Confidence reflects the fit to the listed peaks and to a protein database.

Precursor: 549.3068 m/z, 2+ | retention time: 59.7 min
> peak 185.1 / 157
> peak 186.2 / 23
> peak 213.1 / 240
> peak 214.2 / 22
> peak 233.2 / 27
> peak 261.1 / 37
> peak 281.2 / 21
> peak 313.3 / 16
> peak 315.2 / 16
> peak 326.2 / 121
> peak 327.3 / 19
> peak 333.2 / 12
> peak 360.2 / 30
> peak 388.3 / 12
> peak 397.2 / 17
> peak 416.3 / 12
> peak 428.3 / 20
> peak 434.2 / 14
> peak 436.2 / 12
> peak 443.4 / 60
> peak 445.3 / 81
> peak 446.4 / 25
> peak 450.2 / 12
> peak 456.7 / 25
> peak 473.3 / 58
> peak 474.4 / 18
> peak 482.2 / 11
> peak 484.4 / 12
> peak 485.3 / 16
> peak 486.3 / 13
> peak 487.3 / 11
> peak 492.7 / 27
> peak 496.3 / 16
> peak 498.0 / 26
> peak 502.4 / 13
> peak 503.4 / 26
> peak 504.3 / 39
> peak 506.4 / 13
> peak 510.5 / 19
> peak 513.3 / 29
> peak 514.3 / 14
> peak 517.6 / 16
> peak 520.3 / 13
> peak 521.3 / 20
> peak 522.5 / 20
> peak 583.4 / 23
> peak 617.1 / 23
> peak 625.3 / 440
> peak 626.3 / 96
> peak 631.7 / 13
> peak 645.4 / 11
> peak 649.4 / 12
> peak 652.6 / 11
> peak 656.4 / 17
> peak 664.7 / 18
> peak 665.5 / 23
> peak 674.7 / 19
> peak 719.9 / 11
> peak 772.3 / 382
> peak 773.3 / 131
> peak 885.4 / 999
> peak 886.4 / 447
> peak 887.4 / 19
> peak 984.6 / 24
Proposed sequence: LVLFPMSYK (secure)
Molecular formula: C54H84N10O12S; Monoisotopic mass: 1096.5991 Da; Precursor error: -0.0 ppm; Matched intensity: 78%; Protein match: 60S ribosomal protein L13 (TCDM_00273, V5BX72); Protein positions: 128-136; Taxon: Trypanosoma cruzi; Observed mass: 1096.599 Da; Stretches of unproven order: P5-K9
Labelled peaks:
y5	625.3
y6	772.3
y7	885.4
y7^2+	443.4
y8	984.6
y8^2+	492.7
b2	213.1
b3	326.2
b4	473.3
a2	185.1
a4	445.3
b4 isotope	474.4
y5 isotope	626.3
y6 isotope	773.3
y7 isotope	886.4

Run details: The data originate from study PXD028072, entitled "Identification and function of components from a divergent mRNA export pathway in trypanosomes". Species sampled: Trypanosoma cruzi Dm28c. Recorded for this sample: strain: Dm28c; genotype: wild type. Proteolytic enzyme: trypsin. Mass spectrometer used: LTQ Orbitrap XL ETD. The fragment scans are low resolution (about ±0.5 m/z).